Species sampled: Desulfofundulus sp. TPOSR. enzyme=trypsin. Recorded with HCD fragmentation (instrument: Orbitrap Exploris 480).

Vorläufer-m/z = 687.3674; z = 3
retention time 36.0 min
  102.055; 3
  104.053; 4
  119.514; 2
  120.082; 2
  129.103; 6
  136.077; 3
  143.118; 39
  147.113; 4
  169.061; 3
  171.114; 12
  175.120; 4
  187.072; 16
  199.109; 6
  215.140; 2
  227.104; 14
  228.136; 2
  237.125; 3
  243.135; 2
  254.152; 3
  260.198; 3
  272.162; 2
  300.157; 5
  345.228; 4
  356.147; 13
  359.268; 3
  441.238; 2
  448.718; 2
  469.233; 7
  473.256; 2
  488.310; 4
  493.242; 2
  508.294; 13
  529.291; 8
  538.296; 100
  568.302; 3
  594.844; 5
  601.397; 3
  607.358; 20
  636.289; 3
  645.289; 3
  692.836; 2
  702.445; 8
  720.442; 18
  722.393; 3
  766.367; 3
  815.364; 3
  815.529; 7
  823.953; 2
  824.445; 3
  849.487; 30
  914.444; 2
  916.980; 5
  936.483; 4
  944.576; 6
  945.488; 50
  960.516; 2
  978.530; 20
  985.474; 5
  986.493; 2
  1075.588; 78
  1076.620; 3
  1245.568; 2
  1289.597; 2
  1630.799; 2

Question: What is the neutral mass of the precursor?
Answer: Mass (neutral) 2059.080 Da, computed as (m/z − 1.00728) × 3.

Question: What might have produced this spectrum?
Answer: AVGGEDRQTAMELTIEVLK
Assignment confidence: very strong, 99%

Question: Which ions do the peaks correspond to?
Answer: 102.055 -> E immonium; 104.053 -> M immonium; 129.103 -> y1-H2O+; 143.118 -> a2+; 147.113 -> y1+; 171.114 -> b2+; 215.140 -> int(LT); 228.136 -> b3+; 243.135 -> int(EL); 260.198 -> y2+; 359.268 -> y3+; 448.718 -> b9-H2O++; 488.310 -> y4+; 493.242 -> b10++; 601.397 -> y5+; 702.445 -> y6+; 815.529 -> y7+; 823.953 -> y14++; 914.444 -> b9+; 916.980 -> y16++; 936.483 -> y17-H2O++; 944.576 -> y8+; 945.488 -> y17++; 985.474 -> b10+; 1245.568 -> b12+
Likely interfering peptide: EGLPEEIVYAVR/2 at m/z 687.87, with 175.120 -> y1+; 187.072 -> b2+; 300.157 -> b3+; 345.228 -> y3+; 508.294 -> y4+; 607.358 -> y5+; 720.442 -> y6+; 849.487 -> y7+; 978.530 -> y8+; 1075.588 -> y9+